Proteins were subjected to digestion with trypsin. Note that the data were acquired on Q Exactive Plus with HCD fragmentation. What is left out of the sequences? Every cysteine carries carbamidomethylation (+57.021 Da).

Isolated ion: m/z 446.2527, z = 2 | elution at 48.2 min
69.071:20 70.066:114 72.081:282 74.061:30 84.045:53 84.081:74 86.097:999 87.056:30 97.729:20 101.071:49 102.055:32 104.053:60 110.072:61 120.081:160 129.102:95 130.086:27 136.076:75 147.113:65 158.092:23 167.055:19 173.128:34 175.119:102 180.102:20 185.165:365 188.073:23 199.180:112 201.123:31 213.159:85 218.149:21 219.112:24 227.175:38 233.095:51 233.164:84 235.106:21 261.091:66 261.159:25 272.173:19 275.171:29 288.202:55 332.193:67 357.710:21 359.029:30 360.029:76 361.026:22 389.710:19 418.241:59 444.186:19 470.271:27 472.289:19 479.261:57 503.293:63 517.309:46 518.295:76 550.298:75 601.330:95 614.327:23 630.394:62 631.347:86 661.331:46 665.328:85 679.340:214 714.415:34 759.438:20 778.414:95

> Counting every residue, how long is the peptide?
The peptide is 9 residues long.

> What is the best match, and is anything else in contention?
LVEAFGGAK
Certainty: good

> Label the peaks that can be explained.
72.081 Imm-V | 84.045 Imm-E-H2O | 84.081 Imm-K-NH3 | 86.097 Imm-L/I | 102.055 Imm-E | 120.081 Imm-F | 129.102 y1-H2O | 130.086 y1-NH3 | 147.113 y1 | 185.165 a2 | 201.123 y2-NH3 | 213.159 b2 | 218.149 y2 | 219.112 internal-AF | 275.171 y3 | 332.193 y4 | 389.710 y8 2+ | 479.261 y5 | 550.298 y6 | 661.331 y7-H2O | 679.340 y7 | 778.414 y8
Likely co-fragmented peptide: MELVAATR [z=2] - 175.119 y1 | 261.091 b2 | 418.241 y4 | 517.309 y5 | 630.394 y6 | 759.438 y7